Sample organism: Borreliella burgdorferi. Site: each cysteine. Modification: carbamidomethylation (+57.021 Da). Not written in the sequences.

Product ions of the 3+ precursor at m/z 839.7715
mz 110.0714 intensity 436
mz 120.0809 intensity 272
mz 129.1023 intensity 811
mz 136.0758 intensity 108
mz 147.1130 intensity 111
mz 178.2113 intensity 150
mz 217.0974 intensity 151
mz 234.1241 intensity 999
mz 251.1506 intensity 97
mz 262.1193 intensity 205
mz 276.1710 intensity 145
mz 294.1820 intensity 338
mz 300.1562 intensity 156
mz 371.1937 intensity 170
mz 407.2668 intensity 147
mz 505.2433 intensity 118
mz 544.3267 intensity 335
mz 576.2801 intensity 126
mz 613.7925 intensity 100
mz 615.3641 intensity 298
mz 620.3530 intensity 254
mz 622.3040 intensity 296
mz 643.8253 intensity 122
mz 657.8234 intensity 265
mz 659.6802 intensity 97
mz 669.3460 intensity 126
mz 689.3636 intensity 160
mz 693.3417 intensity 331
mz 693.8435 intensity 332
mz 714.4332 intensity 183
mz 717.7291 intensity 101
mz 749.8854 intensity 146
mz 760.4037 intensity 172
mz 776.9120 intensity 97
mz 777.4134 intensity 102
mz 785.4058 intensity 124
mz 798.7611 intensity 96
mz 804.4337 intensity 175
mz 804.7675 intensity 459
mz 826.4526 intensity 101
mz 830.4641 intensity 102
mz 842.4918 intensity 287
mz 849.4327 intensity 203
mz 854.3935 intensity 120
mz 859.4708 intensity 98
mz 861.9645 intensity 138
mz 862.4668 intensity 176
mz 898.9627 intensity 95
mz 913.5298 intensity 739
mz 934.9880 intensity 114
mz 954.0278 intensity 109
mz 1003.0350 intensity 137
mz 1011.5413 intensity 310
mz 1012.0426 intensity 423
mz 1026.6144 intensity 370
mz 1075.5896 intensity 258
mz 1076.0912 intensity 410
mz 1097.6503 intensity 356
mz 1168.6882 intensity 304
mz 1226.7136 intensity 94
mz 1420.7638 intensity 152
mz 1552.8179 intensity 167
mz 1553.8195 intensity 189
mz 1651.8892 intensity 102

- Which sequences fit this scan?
  [+42.0106]-NFKDALAVDM[+15.9949]EGAAIAQVAHIFK, highly likely, 90%

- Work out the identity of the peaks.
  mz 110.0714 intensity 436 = Imm-H
mz 120.0809 intensity 272 = Imm-F
mz 129.1023 intensity 811 = y1-18
mz 136.0758 intensity 108 = ?
mz 147.1130 intensity 111 = y1
mz 178.2113 intensity 150 = ?
mz 217.0974 intensity 151 = ?
mz 234.1241 intensity 999 = ?
mz 251.1506 intensity 97 = ?
mz 262.1193 intensity 205 = ?
mz 276.1710 intensity 145 = y2-18
mz 294.1820 intensity 338 = y2
mz 300.1562 intensity 156 = int(DAL)
mz 371.1937 intensity 170 = int(DALA)
mz 407.2668 intensity 147 = y3
mz 505.2433 intensity 118 = ?
mz 544.3267 intensity 335 = y4
mz 576.2801 intensity 126 = ?
mz 613.7925 intensity 100 = ?
mz 615.3641 intensity 298 = y5
mz 620.3530 intensity 254 = ?
mz 622.3040 intensity 296 = ?
mz 643.8253 intensity 122 = ?
mz 657.8234 intensity 265 = ?
mz 659.6802 intensity 97 = ?
mz 669.3460 intensity 126 = ?
mz 689.3636 intensity 160 = ?
mz 693.3417 intensity 331 = ?
mz 693.8435 intensity 332 = ?
mz 714.4332 intensity 183 = y6
mz 717.7291 intensity 101 = ?
mz 749.8854 intensity 146 = ?
mz 760.4037 intensity 172 = ?
mz 776.9120 intensity 97 = ?
mz 777.4134 intensity 102 = ?
mz 785.4058 intensity 124 = ?
mz 798.7611 intensity 96 = ?
mz 804.4337 intensity 175 = ?
mz 804.7675 intensity 459 = ?
mz 826.4526 intensity 101 = ?
mz 830.4641 intensity 102 = ?
mz 842.4918 intensity 287 = y7
mz 849.4327 intensity 203 = ?
mz 854.3935 intensity 120 = ?
mz 859.4708 intensity 98 = ?
mz 861.9645 intensity 138 = ?
mz 862.4668 intensity 176 = ?
mz 898.9627 intensity 95 = ?
mz 913.5298 intensity 739 = y8
mz 934.9880 intensity 114 = ?
mz 954.0278 intensity 109 = ?
mz 1003.0350 intensity 137 = ?
mz 1011.5413 intensity 310 = ?
mz 1012.0426 intensity 423 = ?
mz 1026.6144 intensity 370 = y9
mz 1075.5896 intensity 258 = ?
mz 1076.0912 intensity 410 = ?
mz 1097.6503 intensity 356 = y10
mz 1168.6882 intensity 304 = y11
mz 1226.7136 intensity 94 = ?
mz 1420.7638 intensity 152 = ?
mz 1552.8179 intensity 167 = y15-64
mz 1553.8195 intensity 189 = y15-64 13C
mz 1651.8892 intensity 102 = y16-64